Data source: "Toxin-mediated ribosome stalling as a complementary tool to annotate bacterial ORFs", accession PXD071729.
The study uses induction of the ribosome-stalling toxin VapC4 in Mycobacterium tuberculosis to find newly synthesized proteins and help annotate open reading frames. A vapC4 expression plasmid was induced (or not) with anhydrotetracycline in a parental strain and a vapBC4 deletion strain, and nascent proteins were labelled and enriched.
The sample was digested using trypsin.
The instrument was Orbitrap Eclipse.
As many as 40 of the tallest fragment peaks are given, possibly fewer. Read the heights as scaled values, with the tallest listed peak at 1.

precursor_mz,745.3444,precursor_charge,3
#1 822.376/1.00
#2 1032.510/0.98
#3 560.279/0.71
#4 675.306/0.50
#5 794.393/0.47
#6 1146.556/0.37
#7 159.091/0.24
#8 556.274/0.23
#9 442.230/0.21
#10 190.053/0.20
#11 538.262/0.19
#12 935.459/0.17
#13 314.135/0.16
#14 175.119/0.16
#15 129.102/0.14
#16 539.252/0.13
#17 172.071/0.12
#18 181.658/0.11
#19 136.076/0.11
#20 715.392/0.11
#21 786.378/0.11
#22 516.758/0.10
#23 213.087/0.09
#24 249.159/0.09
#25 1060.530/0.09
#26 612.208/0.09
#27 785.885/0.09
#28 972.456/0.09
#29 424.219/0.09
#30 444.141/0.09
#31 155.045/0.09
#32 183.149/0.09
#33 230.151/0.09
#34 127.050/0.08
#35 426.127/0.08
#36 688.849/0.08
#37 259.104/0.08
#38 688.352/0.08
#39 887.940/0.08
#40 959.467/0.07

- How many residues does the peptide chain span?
  Residue count: 20.

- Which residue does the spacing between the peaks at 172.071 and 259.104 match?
  The gap is 87.033, which matches serine (S), residue mass 87.032.

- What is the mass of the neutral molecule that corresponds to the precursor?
  The calculation (m/z − 1.00728) × 3 returns 2233.011 Da.

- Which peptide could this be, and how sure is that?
    GNSDSWPDTKNPLFDGAQER (0.99)

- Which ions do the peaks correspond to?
  155.045 -> b2-NH3, 159.091 -> imm W, 172.071 -> b2, 175.119 -> y1, 213.087 -> int(PD), 230.151 -> int(TK), 259.104 -> b3, 314.135 -> int(PDT), 442.230 -> int(PDTK), 444.141 -> b5-NH3, 516.758 -> y9²⁺, 556.274 -> int(PDTKN), 560.279 -> y5, 675.306 -> y6, 688.352 -> y12²⁺, 688.849 -> y12²⁺ iso1, 785.885 -> y14-NH3²⁺, 794.393 -> y14²⁺, 822.376 -> y7, 935.459 -> y8, 1032.510 -> y9, 1146.556 -> y10

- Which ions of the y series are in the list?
  y1, y5, y6, y7, y8, y9, y10, y12 and y14.

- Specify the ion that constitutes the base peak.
  m/z 822.376: y7, the last 7 residues (FDGAQER), charge 1+.

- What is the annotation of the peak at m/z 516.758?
  Peak m/z 516.758 -> y9²⁺: the last 9 residues (PLFDGAQER), charge 2+.

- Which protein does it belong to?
  Probable beta-ketoacyl CoA thiolase FadA3 (fadA3, O53422), residues 126 to 145.